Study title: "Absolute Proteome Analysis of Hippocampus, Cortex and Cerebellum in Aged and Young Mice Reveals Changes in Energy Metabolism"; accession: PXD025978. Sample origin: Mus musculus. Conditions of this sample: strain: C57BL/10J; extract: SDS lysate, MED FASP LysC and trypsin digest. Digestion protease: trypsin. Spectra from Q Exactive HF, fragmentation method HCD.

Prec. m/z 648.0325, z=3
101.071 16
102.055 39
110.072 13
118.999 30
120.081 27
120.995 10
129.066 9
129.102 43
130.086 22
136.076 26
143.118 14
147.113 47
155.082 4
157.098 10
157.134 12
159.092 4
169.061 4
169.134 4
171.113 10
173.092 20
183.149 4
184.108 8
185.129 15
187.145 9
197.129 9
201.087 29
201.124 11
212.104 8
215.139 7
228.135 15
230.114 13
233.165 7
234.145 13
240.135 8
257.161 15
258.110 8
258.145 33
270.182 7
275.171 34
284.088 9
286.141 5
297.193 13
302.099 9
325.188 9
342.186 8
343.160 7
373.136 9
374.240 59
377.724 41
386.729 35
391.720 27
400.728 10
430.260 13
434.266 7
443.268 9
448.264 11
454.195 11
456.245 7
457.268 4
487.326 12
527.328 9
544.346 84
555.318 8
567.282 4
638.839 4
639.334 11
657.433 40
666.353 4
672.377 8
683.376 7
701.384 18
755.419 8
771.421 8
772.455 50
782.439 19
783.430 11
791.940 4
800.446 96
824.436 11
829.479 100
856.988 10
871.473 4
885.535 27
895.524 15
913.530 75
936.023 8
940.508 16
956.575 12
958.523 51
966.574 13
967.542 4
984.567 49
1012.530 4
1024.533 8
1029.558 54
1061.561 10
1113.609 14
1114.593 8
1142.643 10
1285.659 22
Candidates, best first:
- AGTIVRCVIAEGDLGIVQK	confident, 99%
PTMs: none; Formula: C84H148N24O26S; Theoretical neutral mass: 1941.0717 Da; Explained intensity: 79%; Backbone bonds with an ion: 15 of 18; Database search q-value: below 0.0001; Organism: Mus musculus; Measured neutral mass: 1941.076 Da
Fragment matches:
mz,ion
101.071,a2
102.055,imm. E
129.066,b2
129.102,y1-H2O
130.086,y1-NH3
143.118,internal LG-CO
147.113,y1
157.134,internal IA-CO
171.113,internal LG
173.092,internal AE-CO
185.129,internal IA
187.145,internal TI-CO
197.129,internal TI-H2O
201.087,internal AE
212.104,b3-H2O
215.139,internal TI
228.135,internal VQ
230.114,b3
257.161,y2-H2O
258.110,internal AEG
258.145,y2-NH3
270.182,internal GIV
275.171,y2
284.088,internal EGD-H2O
286.141,internal GDL
302.099,internal EGD
325.188,b4-H2O
342.186,b7-H2O++
343.160,internal GDLG
373.136,internal AEGD
374.240,y3
377.724,y7-H2O++
386.729,y7++
391.720,b8-H2O++
400.728,b8++
448.264,b9-H2O++
457.268,b9++
487.326,y4
544.346,y5
657.433,y6
701.384,b7
772.455,y7
782.439,b8-H2O
791.940,y15-NH3++
800.446,b8
829.479,y8
856.988,y16++
885.535,a9
895.524,b9-H2O
913.530,b9
936.023,y18++
940.508,y9-H2O
956.575,a10
958.523,y9
967.542,b10-NH3
984.567,b10
1012.530,y10-NH3
1029.558,y10
1113.609,b11
1142.643,y11
1285.659,b13